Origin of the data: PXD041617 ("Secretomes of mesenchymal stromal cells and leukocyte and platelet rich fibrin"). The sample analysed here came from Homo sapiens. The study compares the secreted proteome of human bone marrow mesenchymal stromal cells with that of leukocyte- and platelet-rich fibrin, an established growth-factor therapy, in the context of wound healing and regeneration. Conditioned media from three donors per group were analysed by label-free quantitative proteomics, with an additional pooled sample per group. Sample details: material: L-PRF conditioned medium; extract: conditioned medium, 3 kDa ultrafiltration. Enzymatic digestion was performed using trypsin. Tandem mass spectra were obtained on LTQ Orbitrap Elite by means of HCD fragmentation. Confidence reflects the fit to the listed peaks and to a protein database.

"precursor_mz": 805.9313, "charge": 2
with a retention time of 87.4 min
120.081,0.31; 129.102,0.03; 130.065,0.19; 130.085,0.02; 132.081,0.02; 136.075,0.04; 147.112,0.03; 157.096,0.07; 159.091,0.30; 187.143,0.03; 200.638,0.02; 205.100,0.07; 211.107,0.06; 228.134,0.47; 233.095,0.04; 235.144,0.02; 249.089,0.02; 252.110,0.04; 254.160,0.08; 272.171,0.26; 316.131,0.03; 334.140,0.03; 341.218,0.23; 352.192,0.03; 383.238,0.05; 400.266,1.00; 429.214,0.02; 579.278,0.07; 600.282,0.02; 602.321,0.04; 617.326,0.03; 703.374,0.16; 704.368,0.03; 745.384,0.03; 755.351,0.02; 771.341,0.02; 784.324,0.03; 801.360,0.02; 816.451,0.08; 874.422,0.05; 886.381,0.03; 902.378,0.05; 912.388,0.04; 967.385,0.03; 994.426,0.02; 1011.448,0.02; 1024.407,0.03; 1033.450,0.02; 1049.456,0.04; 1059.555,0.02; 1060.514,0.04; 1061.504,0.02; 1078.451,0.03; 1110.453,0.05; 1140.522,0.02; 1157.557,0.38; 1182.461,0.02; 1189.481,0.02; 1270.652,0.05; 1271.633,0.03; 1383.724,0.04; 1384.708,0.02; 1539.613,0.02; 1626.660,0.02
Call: VQILPWEQNEQVK
Confidence in the match: firm
Monoisotopic mass: 1609.8464 Da
Precursor error: +1.0 ppm
Share of listed intensity explained: 36%
Backbone bonds with an ion: 8 of 12
Cleavage: one end was not made by the enzyme
Fragment assignments: 147.112: y1 +K, 617.326: y5, 745.384: y6 +Q, 874.422: y7 +E, 1060.514: y8 +W, 1157.557: y9 +P, 579.278: y9^2+, 1270.652: y10 +L, 1383.724: y11 +I, 228.134: b2 +VQ, 341.218: b3 +I, 129.102: y1-H2O, 130.085: y1-NH3, 1140.522: y9-NH3, 211.107: b2-NH3, 784.324: int. PWEQNE, 159.091: imm W